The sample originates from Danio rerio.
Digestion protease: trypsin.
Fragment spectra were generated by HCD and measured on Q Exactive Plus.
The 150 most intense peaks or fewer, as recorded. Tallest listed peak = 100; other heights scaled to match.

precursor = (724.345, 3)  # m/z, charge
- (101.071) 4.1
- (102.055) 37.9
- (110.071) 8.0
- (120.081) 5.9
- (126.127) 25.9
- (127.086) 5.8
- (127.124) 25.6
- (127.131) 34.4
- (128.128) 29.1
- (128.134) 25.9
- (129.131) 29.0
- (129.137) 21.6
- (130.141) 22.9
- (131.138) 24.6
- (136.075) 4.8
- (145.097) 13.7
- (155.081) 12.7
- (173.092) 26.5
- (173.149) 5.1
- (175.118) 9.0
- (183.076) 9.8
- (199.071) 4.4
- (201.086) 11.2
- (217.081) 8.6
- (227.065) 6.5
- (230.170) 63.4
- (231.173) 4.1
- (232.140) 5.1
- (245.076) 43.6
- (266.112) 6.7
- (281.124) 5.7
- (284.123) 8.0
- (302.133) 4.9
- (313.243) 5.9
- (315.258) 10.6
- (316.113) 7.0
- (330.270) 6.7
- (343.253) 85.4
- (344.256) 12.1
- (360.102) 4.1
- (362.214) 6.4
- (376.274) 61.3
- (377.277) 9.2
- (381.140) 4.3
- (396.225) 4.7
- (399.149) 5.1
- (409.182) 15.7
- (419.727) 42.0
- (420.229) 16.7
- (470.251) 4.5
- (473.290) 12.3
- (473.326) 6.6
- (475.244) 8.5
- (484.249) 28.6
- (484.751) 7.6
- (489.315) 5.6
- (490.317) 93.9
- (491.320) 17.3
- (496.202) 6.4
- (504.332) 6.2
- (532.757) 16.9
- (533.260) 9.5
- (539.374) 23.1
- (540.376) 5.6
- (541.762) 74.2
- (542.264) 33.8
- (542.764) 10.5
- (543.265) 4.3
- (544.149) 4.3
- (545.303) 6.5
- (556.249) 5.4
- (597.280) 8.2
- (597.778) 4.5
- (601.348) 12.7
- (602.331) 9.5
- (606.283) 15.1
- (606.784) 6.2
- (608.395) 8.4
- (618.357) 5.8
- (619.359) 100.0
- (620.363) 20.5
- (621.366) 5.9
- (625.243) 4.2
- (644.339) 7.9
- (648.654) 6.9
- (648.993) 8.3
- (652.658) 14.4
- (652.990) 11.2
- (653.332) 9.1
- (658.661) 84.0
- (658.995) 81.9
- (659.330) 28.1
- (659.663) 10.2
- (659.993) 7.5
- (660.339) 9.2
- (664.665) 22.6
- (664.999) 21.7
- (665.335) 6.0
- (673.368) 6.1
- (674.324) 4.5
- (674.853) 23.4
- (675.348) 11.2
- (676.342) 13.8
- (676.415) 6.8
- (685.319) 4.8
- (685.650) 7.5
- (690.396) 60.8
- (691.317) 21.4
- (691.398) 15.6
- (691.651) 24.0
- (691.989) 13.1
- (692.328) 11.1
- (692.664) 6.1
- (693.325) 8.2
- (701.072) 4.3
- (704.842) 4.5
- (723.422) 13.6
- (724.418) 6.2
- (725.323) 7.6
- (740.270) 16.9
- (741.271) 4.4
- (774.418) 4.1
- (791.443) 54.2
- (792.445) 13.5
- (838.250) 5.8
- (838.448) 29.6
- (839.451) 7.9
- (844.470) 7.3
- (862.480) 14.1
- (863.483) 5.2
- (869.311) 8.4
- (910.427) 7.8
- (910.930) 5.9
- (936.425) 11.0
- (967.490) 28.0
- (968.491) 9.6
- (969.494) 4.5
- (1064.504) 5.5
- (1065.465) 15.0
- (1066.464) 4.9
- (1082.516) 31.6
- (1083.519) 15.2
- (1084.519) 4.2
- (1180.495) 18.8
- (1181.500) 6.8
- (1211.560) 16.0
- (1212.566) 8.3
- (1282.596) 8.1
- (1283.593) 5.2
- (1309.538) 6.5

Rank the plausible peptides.
[TMT6plex]-LPVS[Phospho]DDEDEATAENK[TMT6plex] [firm, 99%]

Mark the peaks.
102.055 Imm-E, 126.127 reporter, 127.124 reporter, 127.131 reporter, 128.128 reporter, 128.134 reporter, 129.131 reporter, 129.137 reporter, 130.141 reporter, 131.138 reporter, 145.097 internal AT-CO, 155.081 internal AT-H2O, 173.092 internal AT, 183.076 internal EA-H2O, 201.086 internal EA, 217.081 internal DE-CO, 227.065 internal DE-H2O, 230.170 intact tag, 231.173 intact tag isotope, 245.076 internal DE, 284.123 internal EAT-H2O, 302.133 internal EAT, 315.258 a1, 316.113 internal DEA, 343.253 b1, 344.256 b1 isotope, 360.102 internal DDE, 376.274 y1, 377.277 y1 isotope, 396.225 y5 2+, 473.290 y2-NH3, 490.317 y2, 491.320 y2 isotope, 539.374 b3, 540.376 b3 isotope, 601.348 y3-H2O, 602.331 y3-NH3, 608.395 b4-H3PO4, 619.359 y3, 620.363 y3 isotope, 621.366 y3 2nd isotope, 673.368 y4-NH3, 690.396 y4, 691.398 y4 isotope, 774.418 y5-NH3, 791.443 y5, 792.445 y5 isotope, 838.448 b6-H3PO4, 839.451 b6-H3PO4 isotope, 844.470 y6-H2O, 862.480 y6, 863.483 y6 isotope, 936.425 b6, 967.490 b7-H3PO4, 968.491 b7-H3PO4 isotope, 969.494 b7-H3PO4 2nd isotope, 1065.465 b7, 1066.464 b7 isotope, 1082.516 b8-H3PO4, 1083.519 b8-H3PO4 isotope, 1084.519 b8-H3PO4 2nd isotope, 1180.495 b8, 1181.500 b8 isotope, 1211.560 b9-H3PO4, 1212.566 b9-H3PO4 isotope, 1282.596 b10-H3PO4, 1283.593 b10-H3PO4 isotope, 1309.538 b9

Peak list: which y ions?
y1, y2, y3, y4, y5 and y6.

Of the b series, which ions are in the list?
b1, b3, b6, b7, b8 and b9.

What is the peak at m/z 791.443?
That peak, m/z 791.443, is y5: the last 5 residues (TAENK), charge 1+.